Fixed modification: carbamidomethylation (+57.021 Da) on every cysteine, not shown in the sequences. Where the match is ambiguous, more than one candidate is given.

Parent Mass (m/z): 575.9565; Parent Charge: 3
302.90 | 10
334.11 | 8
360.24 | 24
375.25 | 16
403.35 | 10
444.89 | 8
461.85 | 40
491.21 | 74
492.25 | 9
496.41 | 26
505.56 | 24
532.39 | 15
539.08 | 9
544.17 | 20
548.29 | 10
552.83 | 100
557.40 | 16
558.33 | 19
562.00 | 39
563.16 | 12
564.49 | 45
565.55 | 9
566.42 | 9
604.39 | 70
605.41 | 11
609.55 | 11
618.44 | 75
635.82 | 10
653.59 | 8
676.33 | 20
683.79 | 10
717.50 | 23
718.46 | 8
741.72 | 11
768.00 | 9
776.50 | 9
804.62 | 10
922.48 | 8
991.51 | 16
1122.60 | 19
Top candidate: HALLEDNESLIMNAR, secure
Molecular formula: C72H120N22O25S
Theoretical neutral mass: 1724.8516 Da
Bonds covered: 7 of 14
Protein: Dehydrogenase-like protein (Tb03.27F10.410, Q57WY0)
Precursor neutral mass: 1724.848 Da
Peak annotations:
302.90 | 10 = y5^2
334.11 | 8 = ?
360.24 | 24 = y3
375.25 | 16 = ?
403.35 | 10 = ?
444.89 | 8 = ?
461.85 | 40 = b8^2
491.21 | 74 = y4
492.25 | 9 = y4+i
496.41 | 26 = b9-H2O^2
505.56 | 24 = b9^2
532.39 | 15 = ?
539.08 | 9 = ?
544.17 | 20 = ?
548.29 | 10 = ?
552.83 | 100 = b10-H2O^2
557.40 | 16 = ?
558.33 | 19 = ?
562.00 | 39 = b10^2
563.16 | 12 = ?
564.49 | 45 = b5
565.55 | 9 = b5+i
566.42 | 9 = ?
604.39 | 70 = y5
605.41 | 11 = y5+i
609.55 | 11 = b11-H2O^2
618.44 | 75 = b11^2
635.82 | 10 = ?
653.59 | 8 = ?
676.33 | 20 = ?
683.79 | 10 = b12^2
717.50 | 23 = y6
718.46 | 8 = y6+i
741.72 | 11 = ?
768.00 | 9 = ?
776.50 | 9 = b14^2
804.62 | 10 = y7
922.48 | 8 = b8
991.51 | 16 = b9-H2O
1122.60 | 19 = b10

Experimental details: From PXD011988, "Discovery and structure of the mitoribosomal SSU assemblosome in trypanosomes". This one is from Trypanosoma brucei brucei TREU927. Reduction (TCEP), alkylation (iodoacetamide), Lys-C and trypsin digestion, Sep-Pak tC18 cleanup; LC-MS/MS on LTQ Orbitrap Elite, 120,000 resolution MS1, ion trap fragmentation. Conditions of this sample: strain: TREU927; material: affinity-purified mitoribosomal small subunit assembly intermediate. The protease here was trypsin. MS/MS acquired on LTQ Orbitrap Elite. Fragment m/z values are accurate only to about 0.5.